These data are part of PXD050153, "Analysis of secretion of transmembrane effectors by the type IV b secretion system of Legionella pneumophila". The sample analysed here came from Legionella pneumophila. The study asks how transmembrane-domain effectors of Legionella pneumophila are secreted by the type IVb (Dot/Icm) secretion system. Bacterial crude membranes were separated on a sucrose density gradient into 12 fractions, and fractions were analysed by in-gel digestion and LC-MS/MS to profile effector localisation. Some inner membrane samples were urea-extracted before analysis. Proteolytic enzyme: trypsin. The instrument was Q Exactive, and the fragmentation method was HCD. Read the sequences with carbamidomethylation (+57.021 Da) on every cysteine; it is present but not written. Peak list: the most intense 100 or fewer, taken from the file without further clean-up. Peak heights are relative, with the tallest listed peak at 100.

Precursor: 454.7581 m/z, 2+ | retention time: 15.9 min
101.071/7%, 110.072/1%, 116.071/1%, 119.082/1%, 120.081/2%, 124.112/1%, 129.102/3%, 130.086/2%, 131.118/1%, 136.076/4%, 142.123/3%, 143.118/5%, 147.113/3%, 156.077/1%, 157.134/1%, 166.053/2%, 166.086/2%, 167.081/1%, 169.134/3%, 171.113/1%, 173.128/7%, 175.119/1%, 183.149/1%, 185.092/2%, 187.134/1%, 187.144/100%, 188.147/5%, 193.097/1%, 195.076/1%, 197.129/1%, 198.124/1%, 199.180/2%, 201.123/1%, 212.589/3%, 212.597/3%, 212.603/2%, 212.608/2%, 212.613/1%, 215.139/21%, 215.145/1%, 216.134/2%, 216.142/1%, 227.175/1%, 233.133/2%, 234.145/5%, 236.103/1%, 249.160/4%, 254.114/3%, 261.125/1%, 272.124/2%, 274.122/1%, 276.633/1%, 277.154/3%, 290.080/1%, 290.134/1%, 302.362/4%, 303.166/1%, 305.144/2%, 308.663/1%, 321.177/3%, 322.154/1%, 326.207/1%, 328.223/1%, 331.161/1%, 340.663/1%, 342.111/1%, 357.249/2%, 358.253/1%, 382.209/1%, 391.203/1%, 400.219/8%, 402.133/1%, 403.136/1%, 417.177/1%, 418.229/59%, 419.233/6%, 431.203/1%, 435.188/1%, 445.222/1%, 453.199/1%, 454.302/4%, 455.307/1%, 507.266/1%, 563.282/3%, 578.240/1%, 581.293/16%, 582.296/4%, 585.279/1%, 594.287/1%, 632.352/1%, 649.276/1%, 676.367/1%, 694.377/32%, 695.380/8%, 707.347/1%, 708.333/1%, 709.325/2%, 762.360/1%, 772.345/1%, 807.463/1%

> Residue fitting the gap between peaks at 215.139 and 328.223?
The gap comes to 113.084. The residue that fits is leucine or isoleucine (L/I), residue mass 113.084.

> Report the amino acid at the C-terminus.
That is lysine (K).

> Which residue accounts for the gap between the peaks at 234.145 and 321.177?
Spacing 87.032 -> serine (S), residue mass 87.032.

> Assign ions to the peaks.
y1 = 147.113; y2 = 234.145; y3 = 321.177; y4 = 418.229; y5 = 581.293; y6 = 694.377; y7 = 807.463; b2 = 215.139; b3 = 328.223; y1-H2O = 129.102; y1-NH3 = 130.086; y2-H2O = 216.134; y3-H2O = 303.166; y4-H2O = 400.219; y5-H2O = 563.282; y6-H2O = 676.367; b2-H2O = 197.129; a2 = 187.144; int(PS-H2O) = 167.081; int(PS) = 185.092; int(II-CO) = 199.180; int(II) = 227.175; int(IY-CO) = 249.160; int(PSS-H2O) = 254.114; int(YP) = 261.125; int(PSS) = 272.124; int(IY) = 277.154; int(YPSS) = 435.188; Y immonium = 136.076; a2+i = 188.147; b2+i = 216.142; y4+i = 419.233; y5+i = 582.296; y6+i = 695.380

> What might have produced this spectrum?
TIIYPSSK (confidence 0.99)

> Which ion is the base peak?
m/z 187.144: a2, the first 2 residues (TI), charge 1+, minus CO.

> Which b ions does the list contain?
b2 and b3.